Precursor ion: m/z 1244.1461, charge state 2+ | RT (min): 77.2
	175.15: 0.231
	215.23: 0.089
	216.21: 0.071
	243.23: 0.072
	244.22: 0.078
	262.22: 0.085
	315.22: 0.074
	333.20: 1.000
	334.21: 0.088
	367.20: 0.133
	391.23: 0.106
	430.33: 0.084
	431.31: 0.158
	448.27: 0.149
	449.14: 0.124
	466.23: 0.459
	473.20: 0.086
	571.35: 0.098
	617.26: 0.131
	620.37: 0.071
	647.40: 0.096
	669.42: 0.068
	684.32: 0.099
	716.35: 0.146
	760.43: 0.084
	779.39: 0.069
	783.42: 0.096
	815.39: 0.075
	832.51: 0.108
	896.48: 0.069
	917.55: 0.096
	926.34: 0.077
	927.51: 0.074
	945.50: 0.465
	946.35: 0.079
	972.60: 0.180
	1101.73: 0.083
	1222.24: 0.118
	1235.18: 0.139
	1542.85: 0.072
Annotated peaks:
175.15 → y1 +R
262.22 → y2 +S
333.20 → y3 +A
647.40 → y6 +AQD
760.43 → y7 +I
972.60 → y9 +LV
1101.73 → y10 +E
1542.85 → y14
466.23 → b4
832.51 → b8
945.50 → b9 +I
244.22 → y2-H2O
315.22 → y3-H2O
430.33 → y4-H2O
431.31 → y4-NH3
617.26 → b6-NH3
716.35 → b7-NH3
815.39 → b8-NH3
620.37 → b12-H2O++
917.55 → a9
448.27 → y4 or b4-H2O
1235.18 → parent-H2O++
946.35 → b9 13C
Best match: EGTRPAVVIPTNEELVIAQDASR with a sodium ion in place of a proton (+21.982 Da); the site is not settled - fairly confident

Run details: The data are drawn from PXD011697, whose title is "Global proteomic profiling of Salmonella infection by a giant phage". Sample conditions: organism: Salmonella enterica serovar Typhimurium; material: cells; medium: M9CA medium with glucose. Protease used: trypsin. What were the spectra measured on? Orbitrap Fusion Lumos. The fragment scans are low resolution (about ±0.5 m/z).